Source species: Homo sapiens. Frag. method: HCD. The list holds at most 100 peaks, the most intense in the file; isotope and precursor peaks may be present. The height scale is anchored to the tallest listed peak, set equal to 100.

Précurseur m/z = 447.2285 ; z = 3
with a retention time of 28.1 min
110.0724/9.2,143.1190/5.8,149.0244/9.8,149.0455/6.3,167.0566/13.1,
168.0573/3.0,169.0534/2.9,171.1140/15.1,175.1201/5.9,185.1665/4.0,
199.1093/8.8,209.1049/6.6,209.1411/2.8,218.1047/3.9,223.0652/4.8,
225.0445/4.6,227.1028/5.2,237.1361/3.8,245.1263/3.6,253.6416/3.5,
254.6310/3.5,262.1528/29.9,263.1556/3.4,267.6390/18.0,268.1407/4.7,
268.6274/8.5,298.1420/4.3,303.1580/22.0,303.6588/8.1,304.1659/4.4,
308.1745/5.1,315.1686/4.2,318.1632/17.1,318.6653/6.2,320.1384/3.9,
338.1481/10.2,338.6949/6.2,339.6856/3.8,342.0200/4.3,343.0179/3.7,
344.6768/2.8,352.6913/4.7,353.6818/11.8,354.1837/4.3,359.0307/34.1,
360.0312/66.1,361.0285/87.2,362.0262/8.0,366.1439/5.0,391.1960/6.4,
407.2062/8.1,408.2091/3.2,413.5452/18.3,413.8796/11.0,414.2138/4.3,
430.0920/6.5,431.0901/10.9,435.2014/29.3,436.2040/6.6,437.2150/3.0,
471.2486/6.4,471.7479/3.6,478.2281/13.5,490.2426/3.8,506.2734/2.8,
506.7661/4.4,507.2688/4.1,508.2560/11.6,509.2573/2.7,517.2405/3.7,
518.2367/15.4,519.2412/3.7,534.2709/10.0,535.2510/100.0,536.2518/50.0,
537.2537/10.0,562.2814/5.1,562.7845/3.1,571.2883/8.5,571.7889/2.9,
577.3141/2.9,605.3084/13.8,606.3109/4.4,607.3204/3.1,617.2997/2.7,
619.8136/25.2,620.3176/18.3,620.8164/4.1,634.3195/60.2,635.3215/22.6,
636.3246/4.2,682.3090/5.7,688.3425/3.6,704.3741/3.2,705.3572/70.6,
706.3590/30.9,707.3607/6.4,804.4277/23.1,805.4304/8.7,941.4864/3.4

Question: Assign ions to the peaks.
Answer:
175.1201,y1 +R
262.1528,y2 +S
391.1960,y3 +E
478.2281,y4 +S
535.2510,y5 +G
634.3195,y6 +V
705.3572,y7 +A
804.4277,y8 +V
941.4864,y9 +H
471.2486,y9²⁺
506.7661,y10²⁺ +A
571.2883,y11²⁺ +E
619.8136,y12²⁺ +P
413.5452,y12³⁺
199.1093,b2 +TP
268.6274,b5²⁺ +EAH
318.1632,b6²⁺ +V
353.6818,b7²⁺ +A
245.1263,y2-NH3
517.2405,y5-H2O
562.2814,y11-H2O²⁺
518.2367,b5-H2O
688.3425,b7-H2O
344.6768,b7-H2O²⁺
171.1140,a2
209.1049,internal AH
209.1411,internal HV-CO
227.1028,internal PE
237.1361,internal HV
298.1420,internal PEA
308.1745,internal AHV
315.1686,internal AVGS
320.1384,internal EAH-H2O
338.1481,internal EAH
435.2014,internal PEAH
437.2150,internal EAHV
534.2709,internal PEAHV
605.3084,internal PEAHVA
110.0724,immonium H
263.1556,y2 iso1
318.6653,b6²⁺ iso1
354.1837,b7²⁺ iso1
413.8796,y12³⁺ iso1
414.2138,y12³⁺ iso2
436.2040,internal PEAH iso1
471.7479,y9²⁺ iso1
507.2688,y10²⁺ iso1
519.2412,b5-H2O iso1
536.2518,y5 iso1
537.2537,y5 iso2
562.7845,y11-H2O²⁺ iso1
571.7889,y11²⁺ iso1
606.3109,internal PEAHVA iso1
620.3176,y12²⁺ iso1
620.8164,y12²⁺ iso2
635.3215,y6 iso1
636.3246,y6 iso2
706.3590,y7 iso1
707.3607,y7 iso2
805.4304,y8 iso1

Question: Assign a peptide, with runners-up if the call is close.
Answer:
1. TPEAHVAVGSESR 0.99